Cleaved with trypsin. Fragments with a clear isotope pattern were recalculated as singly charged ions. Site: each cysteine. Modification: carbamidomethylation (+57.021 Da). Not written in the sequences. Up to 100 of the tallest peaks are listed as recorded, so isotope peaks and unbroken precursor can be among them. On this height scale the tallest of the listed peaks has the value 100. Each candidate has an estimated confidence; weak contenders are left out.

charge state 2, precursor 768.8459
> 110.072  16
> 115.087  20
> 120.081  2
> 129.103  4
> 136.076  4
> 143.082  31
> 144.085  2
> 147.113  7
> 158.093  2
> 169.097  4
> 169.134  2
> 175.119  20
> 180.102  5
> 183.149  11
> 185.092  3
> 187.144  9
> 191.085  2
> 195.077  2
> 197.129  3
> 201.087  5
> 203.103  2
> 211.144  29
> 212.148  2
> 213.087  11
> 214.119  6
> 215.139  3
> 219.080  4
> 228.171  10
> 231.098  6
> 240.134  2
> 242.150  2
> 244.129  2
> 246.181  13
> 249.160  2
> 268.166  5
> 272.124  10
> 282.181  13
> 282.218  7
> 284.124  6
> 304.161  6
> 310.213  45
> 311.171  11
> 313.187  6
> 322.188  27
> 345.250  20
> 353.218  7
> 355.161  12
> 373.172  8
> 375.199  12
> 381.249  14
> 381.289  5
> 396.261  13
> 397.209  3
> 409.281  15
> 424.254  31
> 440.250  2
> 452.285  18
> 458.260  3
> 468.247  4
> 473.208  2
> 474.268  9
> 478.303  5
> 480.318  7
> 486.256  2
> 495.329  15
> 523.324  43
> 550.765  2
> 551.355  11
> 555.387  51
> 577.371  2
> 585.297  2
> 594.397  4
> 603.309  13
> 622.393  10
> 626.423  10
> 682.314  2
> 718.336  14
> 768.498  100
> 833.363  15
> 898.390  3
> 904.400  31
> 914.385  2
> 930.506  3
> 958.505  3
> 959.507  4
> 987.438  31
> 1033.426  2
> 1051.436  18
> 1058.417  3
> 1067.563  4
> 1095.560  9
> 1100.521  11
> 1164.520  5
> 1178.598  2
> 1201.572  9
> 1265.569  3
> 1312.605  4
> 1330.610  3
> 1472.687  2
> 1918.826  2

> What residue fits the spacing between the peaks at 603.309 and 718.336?
Gap of 115.027 observed, consistent with residue mass 115.027 for aspartate (D).

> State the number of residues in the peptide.
14 residues.

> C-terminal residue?
Arginine [R].

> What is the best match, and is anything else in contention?
AAETLM[Oxidation]ADDEVAER
Conf.: 99%

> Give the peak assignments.
175.119,y1
304.161,y2
375.199,y3
474.268,y4
603.309,y5
718.336,y6
833.363,y7
904.400,y8
1051.436,y9
1164.520,y10
1265.569,y11
143.082,b2
272.124,b3
373.172,b4
486.256,b5
158.093,y1-NH3
585.297,y5-H2O
987.438,y9-CH4SO
1033.426,y9-H2O
1100.521,y10-CH4SO
1201.572,y11-CH4SO
1330.610,y12-CH4SO
355.161,b4-H2O
468.247,b5-H2O
115.087,a2
244.129,a3
458.260,a5
144.085,b2 isotope

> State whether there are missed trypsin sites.
No site was missed.

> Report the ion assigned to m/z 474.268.
m/z 474.268 is identified as y4, representing the last 4 residues (VAER), charge 1+.

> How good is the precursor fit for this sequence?
From the calculated m/z, 768.8460, an error of -0.1 ppm follows.